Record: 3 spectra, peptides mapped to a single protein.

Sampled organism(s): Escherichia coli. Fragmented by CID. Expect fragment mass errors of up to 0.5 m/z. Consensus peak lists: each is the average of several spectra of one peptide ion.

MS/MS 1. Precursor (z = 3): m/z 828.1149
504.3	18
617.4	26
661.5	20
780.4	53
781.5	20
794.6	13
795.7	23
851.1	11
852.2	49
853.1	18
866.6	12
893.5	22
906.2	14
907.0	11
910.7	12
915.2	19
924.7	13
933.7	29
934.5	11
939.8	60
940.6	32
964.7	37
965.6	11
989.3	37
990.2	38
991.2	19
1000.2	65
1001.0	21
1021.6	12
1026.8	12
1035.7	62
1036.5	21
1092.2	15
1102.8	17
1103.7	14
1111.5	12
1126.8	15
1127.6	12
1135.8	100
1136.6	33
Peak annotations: 504.3 y4; 617.4 y5; 780.4 y6; 893.5 y7; 1021.6 y8; 794.6 y13++; 851.1 y14++; 915.2 y15++; 964.7 y16++; 1000.2 y17++; 1035.7 y18++; 1092.2 y19++; 1135.8 y20++; 795.7 b15++; 852.2 b16++; 933.7 b17++; 990.2 b18++; 924.7 b17-H2O++; 781.5 y6 isotope
Candidate peptides:
1. VLSLAAVQLHGNEEQLYIDTLR: high, 99%

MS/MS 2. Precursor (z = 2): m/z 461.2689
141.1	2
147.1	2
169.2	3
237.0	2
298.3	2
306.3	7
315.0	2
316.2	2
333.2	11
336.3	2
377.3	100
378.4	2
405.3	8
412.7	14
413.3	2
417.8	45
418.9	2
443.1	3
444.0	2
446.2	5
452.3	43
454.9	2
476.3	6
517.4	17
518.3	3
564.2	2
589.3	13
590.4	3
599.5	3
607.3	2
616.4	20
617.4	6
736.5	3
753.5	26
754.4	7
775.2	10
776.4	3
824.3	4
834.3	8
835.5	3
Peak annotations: 147.1 y1; 333.2 y2; 446.2 y3; 517.4 y4; 616.4 y5; 753.5 y6; 377.3 y6++; 412.7 y7++; 169.2 b2; 306.3 b3; 405.3 b4; 476.3 b5; 589.3 b6; 775.2 b7; 599.5 y5-NH3; 736.5 y6-NH3; 452.3 precursor-H2O++; 518.3 y4 isotope; 590.4 b6 isotope; 617.4 y5 isotope; 754.4 y6 isotope
Candidate peptides:
1. PAHVAIWK: high, 99%

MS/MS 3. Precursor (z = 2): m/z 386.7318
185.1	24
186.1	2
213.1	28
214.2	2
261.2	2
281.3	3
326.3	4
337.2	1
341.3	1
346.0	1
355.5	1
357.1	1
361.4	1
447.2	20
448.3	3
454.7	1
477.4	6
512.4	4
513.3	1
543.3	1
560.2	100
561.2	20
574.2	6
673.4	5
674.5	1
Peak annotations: 261.2 y2; 447.2 y4; 560.2 y5; 673.4 y6; 213.1 b2; 326.3 b3; 512.4 b5; 185.1 a2; 448.3 y4 isotope; 513.3 b5 isotope; 561.2 y5 isotope; 674.5 y6 isotope
Candidate peptides:
1. VLLGENK: high, 98%

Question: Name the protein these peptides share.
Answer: Tryptophan biosynthesis protein TrpCF (trpC, P00909).

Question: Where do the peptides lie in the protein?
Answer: VLLGENK (253-259), VLSLAAVQLHGNEEQLYIDTLR (326-347), PAHVAIWK (351-358).

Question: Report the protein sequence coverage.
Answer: 37/453 residues (8%).